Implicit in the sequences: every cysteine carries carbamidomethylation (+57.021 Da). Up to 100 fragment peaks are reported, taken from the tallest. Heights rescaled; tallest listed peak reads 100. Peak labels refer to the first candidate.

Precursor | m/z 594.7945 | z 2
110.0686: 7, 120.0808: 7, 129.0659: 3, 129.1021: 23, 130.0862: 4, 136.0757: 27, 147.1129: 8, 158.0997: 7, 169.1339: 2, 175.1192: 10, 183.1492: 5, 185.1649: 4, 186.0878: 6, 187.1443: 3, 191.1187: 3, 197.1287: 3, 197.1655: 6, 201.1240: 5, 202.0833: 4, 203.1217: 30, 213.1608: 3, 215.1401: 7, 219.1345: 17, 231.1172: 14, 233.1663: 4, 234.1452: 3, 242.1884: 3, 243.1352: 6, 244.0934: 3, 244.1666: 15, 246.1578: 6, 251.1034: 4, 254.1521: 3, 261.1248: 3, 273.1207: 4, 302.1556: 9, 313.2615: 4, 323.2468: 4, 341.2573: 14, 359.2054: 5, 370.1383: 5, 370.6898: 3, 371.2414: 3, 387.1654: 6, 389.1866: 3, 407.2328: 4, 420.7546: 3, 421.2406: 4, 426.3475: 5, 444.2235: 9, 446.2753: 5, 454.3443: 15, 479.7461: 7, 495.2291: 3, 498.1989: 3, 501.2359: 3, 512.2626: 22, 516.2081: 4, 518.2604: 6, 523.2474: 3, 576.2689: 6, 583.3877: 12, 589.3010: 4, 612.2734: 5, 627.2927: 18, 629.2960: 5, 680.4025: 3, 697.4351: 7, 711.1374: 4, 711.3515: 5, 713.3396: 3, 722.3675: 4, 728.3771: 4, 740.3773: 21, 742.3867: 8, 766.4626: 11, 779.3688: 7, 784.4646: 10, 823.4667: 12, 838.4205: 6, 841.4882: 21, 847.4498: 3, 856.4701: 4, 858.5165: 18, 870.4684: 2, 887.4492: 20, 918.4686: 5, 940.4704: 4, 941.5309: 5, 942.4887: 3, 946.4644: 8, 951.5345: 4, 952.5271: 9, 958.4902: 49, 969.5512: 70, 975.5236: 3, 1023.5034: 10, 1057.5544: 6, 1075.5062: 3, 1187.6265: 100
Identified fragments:
y1+ +R 175.1192
y2+ +A 246.1578
y4+ +HE 512.2626
y5+ +D 627.2927
y6+ +I 740.3773
y6++ 370.6898
y7+ +F 887.4492
y7++ 444.2235
y8+ +A 958.4902
y8++ 479.7461
y9+ +V 1057.5544
b2+ +MV 231.1172
b3+ +A 302.1556
y4-NH3+ 495.2291
y6-H2O+ 722.3675
y8-H2O+ 940.4704
a2+ 203.1217
immonium F 120.0808
Best candidate: MVAFIDHEAR, confident, 99%
Mods: none
Theoretical neutral mass: 1187.5757 Da
Error: -1.1 ppm
Residues whose order the peaks leave open: H7-E8
Apparently also in the isolation window: KIVIENSGQLS/2 at m/z 594.34, with y2+ 219.1345, b2+ 242.1884, b3+ 341.2573, b4+ 454.3443, b5+ 583.3877, b6+ 697.4351, b7+ 784.4646, b8+ 841.4882, b9+ 969.5512

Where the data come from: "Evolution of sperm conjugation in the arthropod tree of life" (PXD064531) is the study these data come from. Recorded for this sample: organism: Cuerna striata; material: spermatostyles (pooled from several males); extract: SDS-PAGE gel slice, in-gel tryptic digest; fraction: gel slice 4. Protease used: trypsin. Measurements were performed with Orbitrap Fusion Lumos as the instrument.